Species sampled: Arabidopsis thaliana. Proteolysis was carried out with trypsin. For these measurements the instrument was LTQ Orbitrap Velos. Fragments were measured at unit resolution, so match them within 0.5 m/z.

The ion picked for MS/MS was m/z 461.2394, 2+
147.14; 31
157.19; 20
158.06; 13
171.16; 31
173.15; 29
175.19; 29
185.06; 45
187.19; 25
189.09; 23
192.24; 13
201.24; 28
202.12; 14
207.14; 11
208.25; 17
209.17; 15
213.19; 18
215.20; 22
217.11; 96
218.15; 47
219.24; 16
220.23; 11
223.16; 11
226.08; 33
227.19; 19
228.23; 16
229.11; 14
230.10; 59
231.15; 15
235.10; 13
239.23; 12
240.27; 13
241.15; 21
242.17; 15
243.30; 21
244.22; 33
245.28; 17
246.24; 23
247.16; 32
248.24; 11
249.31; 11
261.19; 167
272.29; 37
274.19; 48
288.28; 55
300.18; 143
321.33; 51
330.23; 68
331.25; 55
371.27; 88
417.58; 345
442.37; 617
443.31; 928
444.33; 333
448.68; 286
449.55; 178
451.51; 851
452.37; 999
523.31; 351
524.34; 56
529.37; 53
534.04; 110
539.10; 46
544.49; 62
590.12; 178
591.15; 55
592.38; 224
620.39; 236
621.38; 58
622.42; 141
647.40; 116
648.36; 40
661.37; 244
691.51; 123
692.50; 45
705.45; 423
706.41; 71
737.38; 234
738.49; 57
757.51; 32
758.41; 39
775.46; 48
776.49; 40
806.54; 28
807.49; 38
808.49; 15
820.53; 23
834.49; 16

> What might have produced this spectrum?
#1 TDLNM[Oxidation]LAK (prob. 99%)

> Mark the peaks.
[(452.37, "prec-18^2"), (705.45, "y6"), (592.38, "y5"), (217.11, "b2"), (706.41, "y6 13C"), (330.23, "b3"), (331.25, "y3"), (775.46, "b7"), (758.41, "b7-17"), (147.14, "y1"), (201.24, "y2-17"), (189.09, "a2"), (820.53, "y7")]

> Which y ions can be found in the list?
y1, y3, y5, y6 and y7.

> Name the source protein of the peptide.
Flowering time control protein FPA (FPA, Q8LPQ9), residues 478 to 485; the same sequence is also encoded elsewhere (other genes: 4).

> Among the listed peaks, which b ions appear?
b2, b3 and b7.